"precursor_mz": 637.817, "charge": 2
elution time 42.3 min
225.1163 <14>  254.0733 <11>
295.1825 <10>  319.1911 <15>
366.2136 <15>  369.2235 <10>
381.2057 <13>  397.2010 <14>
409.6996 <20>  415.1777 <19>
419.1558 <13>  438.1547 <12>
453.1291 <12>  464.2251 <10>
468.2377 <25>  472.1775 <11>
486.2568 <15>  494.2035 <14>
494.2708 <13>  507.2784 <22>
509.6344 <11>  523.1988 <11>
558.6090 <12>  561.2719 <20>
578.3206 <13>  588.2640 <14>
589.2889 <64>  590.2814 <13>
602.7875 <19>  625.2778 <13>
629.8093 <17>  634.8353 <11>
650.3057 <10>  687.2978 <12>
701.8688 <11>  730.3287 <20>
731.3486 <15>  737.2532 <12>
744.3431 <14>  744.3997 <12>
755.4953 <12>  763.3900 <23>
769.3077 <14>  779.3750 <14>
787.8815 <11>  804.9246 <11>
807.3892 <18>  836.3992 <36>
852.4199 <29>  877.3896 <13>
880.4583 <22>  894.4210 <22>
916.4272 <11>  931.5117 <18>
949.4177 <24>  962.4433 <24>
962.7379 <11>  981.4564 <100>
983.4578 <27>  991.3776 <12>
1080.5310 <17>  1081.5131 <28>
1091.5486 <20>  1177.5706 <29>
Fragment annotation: 381.2057: b4+; 415.1777: int DADI; 468.2377: b5+; 589.2889: y11++; 730.3287: b7+; 807.3892: y7+; 877.3896: y8-NH3+; 894.4210: y8+; 981.4564: y9+; 1080.5310: y10+; 1177.5706: y11+
Best candidate: PPVSSFDADIAR
Match probability: 99%
PTMs: none | Elemental formula: C56H87N15O19 | Calculated monoisotopic mass: 1273.6303 Da | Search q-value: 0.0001 | Precursor neutral mass: 1273.619 Da | Order not fixed by the main ion series: F6-D7, A8-R12

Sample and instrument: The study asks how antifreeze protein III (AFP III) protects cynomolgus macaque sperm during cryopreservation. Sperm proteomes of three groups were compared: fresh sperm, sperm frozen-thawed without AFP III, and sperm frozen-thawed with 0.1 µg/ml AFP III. Proteins were digested with trypsin. Spectra were acquired on timsTOF Pro.